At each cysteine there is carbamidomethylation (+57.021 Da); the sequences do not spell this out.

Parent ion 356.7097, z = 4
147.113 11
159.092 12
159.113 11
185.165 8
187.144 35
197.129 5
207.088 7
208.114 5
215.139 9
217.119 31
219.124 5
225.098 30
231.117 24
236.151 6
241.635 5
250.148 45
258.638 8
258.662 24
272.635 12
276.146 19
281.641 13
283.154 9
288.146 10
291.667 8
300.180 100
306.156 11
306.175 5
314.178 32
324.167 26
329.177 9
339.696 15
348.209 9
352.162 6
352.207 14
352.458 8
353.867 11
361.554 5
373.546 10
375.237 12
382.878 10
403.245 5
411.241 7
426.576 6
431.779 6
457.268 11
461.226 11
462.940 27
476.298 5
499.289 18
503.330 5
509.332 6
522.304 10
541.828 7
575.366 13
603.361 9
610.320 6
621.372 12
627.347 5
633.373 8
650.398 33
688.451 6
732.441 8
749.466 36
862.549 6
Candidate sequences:
#1 HSVHTLVFRSLK | 0.99
Theoretical neutral mass: 1422.8096 Da
Precursor error: +0.1 ppm
Explained intensity: 34%
Neutral mass: 1422.810 Da
Assignments: y1 at 147.113, y4 at 503.330, y5 at 650.398, y6 at 749.466, y6++ at 375.237, y7 at 862.549, y7++ at 431.779, b2 at 225.098, b3 at 324.167, b4 at 461.226, b4++ at 231.117, b5++ at 281.641, b11+++ at 426.576, y5-NH3 at 633.373, y6-NH3 at 732.441, y9-H2O++ at 541.828, b2-H2O at 207.088, b3-H2O at 306.156, b5-H2O++ at 272.635, b6-H2O++ at 329.177, precursor-H2O++++ at 352.207, internal VFR at 403.245, precursor-H2O++++ 13C at 352.458

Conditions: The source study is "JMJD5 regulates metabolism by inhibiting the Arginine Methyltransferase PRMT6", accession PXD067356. Species in the dataset: Homo sapiens and Mus musculus. Conditions of this sample: genotype: JMJD5 wild type. The enzyme used for digestion was trypsin. The spectra come from Orbitrap Fusion Lumos, and fragmentation was by HCD.